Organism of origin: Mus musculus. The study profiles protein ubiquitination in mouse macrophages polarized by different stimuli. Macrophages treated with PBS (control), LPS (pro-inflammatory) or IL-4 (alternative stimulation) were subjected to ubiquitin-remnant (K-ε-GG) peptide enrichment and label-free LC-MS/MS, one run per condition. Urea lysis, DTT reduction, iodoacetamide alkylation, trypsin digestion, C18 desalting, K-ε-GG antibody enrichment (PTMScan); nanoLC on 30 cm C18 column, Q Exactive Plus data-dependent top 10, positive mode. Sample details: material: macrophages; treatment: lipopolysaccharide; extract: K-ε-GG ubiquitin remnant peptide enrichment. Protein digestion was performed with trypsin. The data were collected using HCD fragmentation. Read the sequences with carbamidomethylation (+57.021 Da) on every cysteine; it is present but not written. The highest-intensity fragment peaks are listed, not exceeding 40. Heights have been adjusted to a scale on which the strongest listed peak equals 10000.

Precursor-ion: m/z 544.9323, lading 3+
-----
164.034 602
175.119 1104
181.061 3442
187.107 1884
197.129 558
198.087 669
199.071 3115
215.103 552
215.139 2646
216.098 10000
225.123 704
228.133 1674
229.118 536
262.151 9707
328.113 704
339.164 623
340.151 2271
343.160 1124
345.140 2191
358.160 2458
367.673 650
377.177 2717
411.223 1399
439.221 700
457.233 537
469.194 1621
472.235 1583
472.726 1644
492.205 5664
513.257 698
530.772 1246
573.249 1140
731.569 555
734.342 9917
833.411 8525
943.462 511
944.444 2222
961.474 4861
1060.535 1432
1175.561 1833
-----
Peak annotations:
175.12 → y1
187.11 → internal-DV-CO
198.09 → b2-H2O
199.07 → b2-NH3
215.10 → internal-DV
216.10 → b2
228.13 → internal-VQ
229.12 → internal-LD
262.15 → y2
328.11 → b3-NH3
340.15 → internal-ELD-H2O
343.16 → internal-DVQ
345.14 → b3
358.16 → internal-ELD
367.67 → y5²⁺
377.18 → y3
472.24 → y7-H2O²⁺
472.73 → y7-NH3²⁺
492.21 → y4
530.77 → y8²⁺
573.25 → b5
734.34 → y5
833.41 → y6
943.46 → y7-H2O
944.44 → y7-NH3
961.47 → y7
1060.54 → y8
1175.56 → y9
Peptide: SQELDVQVK[+114.0429]DDSR
Reliability: secure, 99%
Monoisotopic mass: 1631.7751 Da
Cleavages seen: 11 of 12
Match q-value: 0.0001
Protein's organism: Mus musculus
Residues the ladder does not order: S1-Q2